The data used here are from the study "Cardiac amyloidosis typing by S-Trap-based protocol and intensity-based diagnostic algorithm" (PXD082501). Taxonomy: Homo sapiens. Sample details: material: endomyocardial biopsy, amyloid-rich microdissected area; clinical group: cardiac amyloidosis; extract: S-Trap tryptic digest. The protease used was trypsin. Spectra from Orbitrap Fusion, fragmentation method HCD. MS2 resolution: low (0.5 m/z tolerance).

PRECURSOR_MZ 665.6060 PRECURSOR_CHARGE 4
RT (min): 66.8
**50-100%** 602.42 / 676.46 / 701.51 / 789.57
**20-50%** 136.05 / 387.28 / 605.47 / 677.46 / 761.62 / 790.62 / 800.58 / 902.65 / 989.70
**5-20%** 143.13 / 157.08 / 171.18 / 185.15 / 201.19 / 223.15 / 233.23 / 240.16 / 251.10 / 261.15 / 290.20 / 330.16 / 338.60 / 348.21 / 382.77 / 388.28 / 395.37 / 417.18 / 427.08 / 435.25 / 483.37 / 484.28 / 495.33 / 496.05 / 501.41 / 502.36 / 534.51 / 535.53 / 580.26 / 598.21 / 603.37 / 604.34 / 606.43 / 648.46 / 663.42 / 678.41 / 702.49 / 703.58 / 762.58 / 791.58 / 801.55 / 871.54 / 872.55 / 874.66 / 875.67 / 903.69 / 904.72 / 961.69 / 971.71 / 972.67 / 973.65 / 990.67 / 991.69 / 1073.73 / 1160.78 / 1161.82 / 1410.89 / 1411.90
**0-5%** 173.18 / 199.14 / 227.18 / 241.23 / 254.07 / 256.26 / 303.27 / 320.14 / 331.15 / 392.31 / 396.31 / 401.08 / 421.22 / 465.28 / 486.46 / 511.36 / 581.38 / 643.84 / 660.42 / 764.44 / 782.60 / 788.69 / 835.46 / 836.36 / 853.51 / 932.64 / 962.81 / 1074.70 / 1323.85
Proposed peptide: RYTIAALLSPYSYSTTAVVTNPK[Methyl]E
Estimated confidence: likely, 75%
Could also be: RYTIAALLSPYSYSTTAVVTNPKE[Methyl] [long shot, 10%]
The fragments leave the site open.
Species: Homo sapiens | Measured neutral mass: 2658.395 Da
Interpreted peaks, taking the likeliest candidate: 290.20 is y2, 387.28 is y3, 501.41 is y4, 602.42 is y5, 701.51 is y6, 800.58 is y7, 871.54 is y8, 972.67 is y9, 1073.73 is y10, 1160.78 is y11, 1323.85 is y12, 1410.89 is y13, 534.51 is b4, 605.47 is b5, 676.46 is b6, 789.57 is b7, 395.37 is b7 2+, 902.65 is b8, 989.70 is b9, 483.37 is y4-H2O, 782.60 is y7-H2O, 648.46 is a6, 761.62 is a7, 874.66 is a8, 961.69 is a9, 136.05 is imm(Y), 388.28 is y3 13C, 502.36 is y4 13C, 535.53 is b4 13C, 603.37 is y5 13C, 606.43 is b5 13C, 677.46 is b6 13C, 702.49 is y6 13C, 790.62 is b7 13C, 801.55 is y7 13C, 872.55 is y8 13C, 903.69 is b8 13C, 973.65 is y9 13C, 990.67 is b9 13C, 1074.70 is y10 13C